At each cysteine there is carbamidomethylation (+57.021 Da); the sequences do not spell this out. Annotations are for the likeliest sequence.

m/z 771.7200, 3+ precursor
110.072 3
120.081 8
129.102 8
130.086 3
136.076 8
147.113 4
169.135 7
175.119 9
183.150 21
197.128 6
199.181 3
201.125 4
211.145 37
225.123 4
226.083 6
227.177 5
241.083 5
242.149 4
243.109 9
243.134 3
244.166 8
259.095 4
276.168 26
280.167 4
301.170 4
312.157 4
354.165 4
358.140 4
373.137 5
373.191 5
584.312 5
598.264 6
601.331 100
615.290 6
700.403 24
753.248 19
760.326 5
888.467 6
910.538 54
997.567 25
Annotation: 175.119 (y1) | 276.168 (y2) | 601.331 (y5) | 301.170 (y5^2) | 700.403 (y6) | 910.538 (y8) | 997.567 (y9) | 242.149 (b2) | 373.191 (b3) | 615.290 (b5) | 584.312 (y5-NH3) | 225.123 (b2-NH3) | 598.264 (b5-NH3) | 169.135 (int(VP-CO)) | 183.150 (int(PL-CO)) | 197.128 (int(VP)) | 201.125 (int(LS)) | 211.145 (int(PL)) | 241.083 (int(EE-H2O)) | 243.109 (int(NQ)) | 243.134 (int(EL)) | 259.095 (int(EE)) | 373.137 (int(QN[+0.9840]E))
Best match: QLMNQSQN[+0.9840]EELSPLVPVETR [45%] or QLMNQSQ[+0.9840]NEELSPLVPVETR [25%] or QLMNQSQNEELSPLVPVETR picked at isotope +1 [15%]
Protein: Centrosomal protein of 97 kDa (CEP97, Q8IW35) | Organism: Homo sapiens

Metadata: Biological source: Homo sapiens. Protein cleavage by trypsin. Peptides were fragmented with HCD.